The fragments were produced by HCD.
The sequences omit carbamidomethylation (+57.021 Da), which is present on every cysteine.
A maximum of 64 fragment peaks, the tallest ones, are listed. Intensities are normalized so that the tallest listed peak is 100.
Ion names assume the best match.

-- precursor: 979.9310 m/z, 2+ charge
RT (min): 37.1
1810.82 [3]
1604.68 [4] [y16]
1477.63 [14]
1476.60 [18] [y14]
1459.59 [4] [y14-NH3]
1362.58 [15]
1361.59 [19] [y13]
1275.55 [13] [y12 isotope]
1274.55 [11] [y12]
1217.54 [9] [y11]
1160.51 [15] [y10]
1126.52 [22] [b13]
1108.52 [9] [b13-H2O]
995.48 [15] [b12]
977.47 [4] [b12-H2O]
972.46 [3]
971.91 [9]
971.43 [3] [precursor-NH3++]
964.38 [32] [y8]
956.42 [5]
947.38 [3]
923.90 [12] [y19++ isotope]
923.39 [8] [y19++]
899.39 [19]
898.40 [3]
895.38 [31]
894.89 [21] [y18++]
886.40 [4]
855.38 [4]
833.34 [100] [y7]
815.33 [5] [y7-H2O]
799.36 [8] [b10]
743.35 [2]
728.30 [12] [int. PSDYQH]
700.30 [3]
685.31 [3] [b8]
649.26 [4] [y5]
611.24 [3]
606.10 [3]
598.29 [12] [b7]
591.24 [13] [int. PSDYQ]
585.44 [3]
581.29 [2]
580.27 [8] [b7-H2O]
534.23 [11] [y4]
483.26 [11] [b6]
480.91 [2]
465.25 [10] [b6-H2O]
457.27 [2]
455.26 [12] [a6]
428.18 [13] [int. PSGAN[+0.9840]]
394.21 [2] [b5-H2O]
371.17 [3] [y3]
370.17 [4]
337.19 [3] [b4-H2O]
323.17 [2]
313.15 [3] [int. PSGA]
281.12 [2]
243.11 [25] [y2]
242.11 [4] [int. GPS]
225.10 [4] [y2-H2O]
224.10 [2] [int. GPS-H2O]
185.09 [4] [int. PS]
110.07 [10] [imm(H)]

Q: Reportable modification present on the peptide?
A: Yes, this peptide carries deamidation on N7.

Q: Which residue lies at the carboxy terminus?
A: It is serine (S).

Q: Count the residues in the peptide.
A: It has 20 residues.

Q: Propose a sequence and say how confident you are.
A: LGPSGAN[+0.9840]SGGPVMPSDYQHS
Estimated probability: 0.99

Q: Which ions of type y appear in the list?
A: y2, y3, y4, y5, y7, y8, y10, y11, y12, y13, y14, y16, y18 and y19.